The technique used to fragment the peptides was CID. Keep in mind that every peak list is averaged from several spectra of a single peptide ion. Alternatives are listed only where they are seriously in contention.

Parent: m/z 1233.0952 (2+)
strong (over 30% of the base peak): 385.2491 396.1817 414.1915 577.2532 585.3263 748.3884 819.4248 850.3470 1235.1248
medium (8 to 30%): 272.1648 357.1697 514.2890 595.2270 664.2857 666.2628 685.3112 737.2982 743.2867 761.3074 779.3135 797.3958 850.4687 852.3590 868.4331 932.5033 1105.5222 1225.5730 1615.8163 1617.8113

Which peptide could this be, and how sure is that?
(ac)-AAATGYSDAPTDEQLLAYAELPR, high

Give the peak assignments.
y2: 272.1648
y3: 385.2491
y4: 514.2890
y5: 585.3263
y6: 748.3884
y7: 819.4248
y8: 932.5033
y14: 1615.8163
y20^2: 1105.5222
b4: 357.1697
b5: 414.1915
b6: 577.2532
b7: 664.2857
b8: 779.3135
b9: 850.3470
b5-H2O: 396.1817
b8-H2O: 761.3074

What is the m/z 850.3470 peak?
Ion b9 is the peak at m/z 850.3470: the first 9 residues (AAATGYSDA), charge 1+.

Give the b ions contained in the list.
b4, b5, b6, b7, b8 and b9.